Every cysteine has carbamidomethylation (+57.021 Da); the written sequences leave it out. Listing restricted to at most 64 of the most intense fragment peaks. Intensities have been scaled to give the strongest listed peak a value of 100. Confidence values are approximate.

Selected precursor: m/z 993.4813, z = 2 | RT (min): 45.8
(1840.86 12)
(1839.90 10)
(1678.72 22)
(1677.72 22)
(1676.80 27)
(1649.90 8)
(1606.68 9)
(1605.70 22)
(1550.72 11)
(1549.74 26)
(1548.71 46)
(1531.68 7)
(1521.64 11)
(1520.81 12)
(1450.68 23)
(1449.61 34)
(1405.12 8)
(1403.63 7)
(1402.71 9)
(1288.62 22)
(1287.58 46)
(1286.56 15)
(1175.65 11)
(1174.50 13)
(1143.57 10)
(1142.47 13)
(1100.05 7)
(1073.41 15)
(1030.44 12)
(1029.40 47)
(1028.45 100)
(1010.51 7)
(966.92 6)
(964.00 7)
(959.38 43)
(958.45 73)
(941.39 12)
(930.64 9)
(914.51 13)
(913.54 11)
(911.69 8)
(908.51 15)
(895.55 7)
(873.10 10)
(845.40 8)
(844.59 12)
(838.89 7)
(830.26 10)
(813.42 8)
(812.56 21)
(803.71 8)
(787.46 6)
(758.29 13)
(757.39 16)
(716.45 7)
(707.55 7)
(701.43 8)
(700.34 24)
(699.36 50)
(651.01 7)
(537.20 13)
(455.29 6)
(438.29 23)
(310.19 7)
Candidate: GLAGREDLTDNSGYVGAYK (99%)
Monoisotopic mass: 1984.9490 Da | Precursor mass error: -0.5 ppm | Explained intensity: 82% | Backbone bonds with an ion: 16 of 18 | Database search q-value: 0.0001 | Measured neutral mass: 1984.948 Da | Order taken from the database: G1-L2, G4-R5
Peak identities: 1028.45: b10, 958.45: y9, 699.36: b7, 1029.40: b10 13C, 1548.71: b15, 1287.58: y12, 959.38: y9 13C, 1449.61: b14, 1676.80: b17, 1549.74: b15 13C, 700.34: y6, 1450.68: b14 13C, 438.29: y4 or b5-NH3, 1677.72: b17 13C, 1288.62: y12 13C, 1605.70: b16, 812.56: b8, 757.39: y7, 1073.41: y10, 908.51: y17 2+, 1286.56: b13, 1142.47: b11, 537.20: y5 or y10 2+, 1174.50: y11, 1840.86: b18 13C, 941.39: y9-NH3, 844.59: y15 2+ or y8, 1175.65: y11 13C, 913.54: b9, 873.10: y16 2+, 1143.57: b11 13C, 1839.90: b18, 1606.68: b16 13C, 1402.71: y13, 701.43: y6 13C, 813.42: b8 13C, 1403.63: y13 13C, 838.89: b17 2+, 310.19: y2, 1010.51: b10-H2O, 895.55: b9-H2O, 455.29: b5

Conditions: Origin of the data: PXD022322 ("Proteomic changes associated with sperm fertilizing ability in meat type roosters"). Organism(s): Gallus gallus. Sample conditions: material: spermatozoa. The digest was prepared with trypsin. Spectra were acquired on LTQ Orbitrap Velos. Fragments were measured at unit resolution, so match them within 0.5 m/z.